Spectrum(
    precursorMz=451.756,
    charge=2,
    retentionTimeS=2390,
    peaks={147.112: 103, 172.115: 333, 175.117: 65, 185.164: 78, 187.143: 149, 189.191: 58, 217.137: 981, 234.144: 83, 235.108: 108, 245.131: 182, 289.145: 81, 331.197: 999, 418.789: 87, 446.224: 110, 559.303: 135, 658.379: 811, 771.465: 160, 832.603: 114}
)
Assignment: MLVLDPSK, confident, 99%
Modified residues: none
Molecular formula: C40H71N9O12S
Theoretical neutral mass: 901.4943 Da
Matched intensity: 77%
Taxon: Arabidopsis thaliana
Order not shown by the fragments: none
Labelled peaks: 331.20 [y3+]; 217.14 [a2+]; 658.38 [y6+]; 245.13 [b2+]; 771.47 [y7+]; 559.30 [y5+]; 446.22 [y4+]; 147.11 [y1+]; 234.14 [y2+]

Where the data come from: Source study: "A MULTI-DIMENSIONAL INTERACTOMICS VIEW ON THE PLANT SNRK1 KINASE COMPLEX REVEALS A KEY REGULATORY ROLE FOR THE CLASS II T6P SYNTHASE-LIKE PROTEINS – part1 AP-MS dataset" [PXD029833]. Sample species: Arabidopsis thaliana. Proteolysis was carried out with trypsin.